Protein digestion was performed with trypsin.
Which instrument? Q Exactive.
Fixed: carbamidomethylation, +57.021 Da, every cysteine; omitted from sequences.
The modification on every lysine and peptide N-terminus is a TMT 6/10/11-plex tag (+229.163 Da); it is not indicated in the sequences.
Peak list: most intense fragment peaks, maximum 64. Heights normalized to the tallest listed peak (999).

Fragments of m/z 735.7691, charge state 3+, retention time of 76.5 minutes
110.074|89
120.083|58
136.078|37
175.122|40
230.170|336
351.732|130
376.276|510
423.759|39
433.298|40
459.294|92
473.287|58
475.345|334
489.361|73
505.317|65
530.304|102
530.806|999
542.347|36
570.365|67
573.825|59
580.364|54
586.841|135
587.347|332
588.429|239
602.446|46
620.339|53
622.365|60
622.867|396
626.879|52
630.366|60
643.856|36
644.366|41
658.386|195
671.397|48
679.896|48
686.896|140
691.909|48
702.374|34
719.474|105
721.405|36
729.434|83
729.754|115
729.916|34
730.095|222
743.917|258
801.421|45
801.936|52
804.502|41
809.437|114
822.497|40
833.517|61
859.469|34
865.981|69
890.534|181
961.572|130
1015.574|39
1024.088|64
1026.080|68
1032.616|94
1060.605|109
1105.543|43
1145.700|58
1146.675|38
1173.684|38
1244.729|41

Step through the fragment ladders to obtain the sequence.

The precursor has m/z 735.7691 and charge 3+, which gives a neutral mass of 2204.285 Da.

y ions in order from the C-terminus, measured from water plus a proton (19.018):
y1 376.276: +357.258 = K(+229.16)
y2 475.345: +99.069 = V
y3 588.429: +113.084 = L/I
y4 719.474: +131.045 = M
y5 833.517: +114.043 = N
y6 890.534: +57.017 = G
y7 961.572: +71.038 = A
y8 1032.616: +71.044 = A
y9 1145.700: +113.084 = L/I
Going from the last y ion to the whole peptide (MH+): 1059.59 = residues not identified by this step

b series (read from the N-terminus; start 1.007, a proton):
b 1060.605: +1059.598 = residues not identified by this step
b 1173.684: +113.079 = L/I
b 1244.729: +71.045 = A

So far the sequence reads <gap 1059.598>LAAGNMLVK, with masses in place of the unread parts. L stands for leucine or isoleucine, which have the same mass.

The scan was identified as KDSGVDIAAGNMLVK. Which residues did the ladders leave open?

The gap of 1059.598 is [+229.1629]-K[+229.1629]DSGVD, calculated 1059.597.
Total: 2204.281 Da calculated, 2204.285 Da from the precursor.

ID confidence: 0.99
Labelled peaks: tag ion = 230.170; b2++ = 351.732; y1 = 376.276; b4++ = 423.759; y2 = 475.345; b6++ = 530.806; b7++ = 587.347; y3 = 588.429; b8++ = 622.867; b9++ = 658.386; y11-H2O++ = 671.397; b10++ = 686.896; y4 = 719.474; p-NH3+++ = 730.095; b11++ = 743.917; y14-NH3++ = 801.421; b12++ = 809.437; y5 = 833.517; b13++ = 865.981; y6 = 890.534; y7 = 961.572; y8-NH3 = 1015.574; y8 = 1032.616; b6 = 1060.605; y9 = 1145.700; b7 = 1173.684; b8 = 1244.729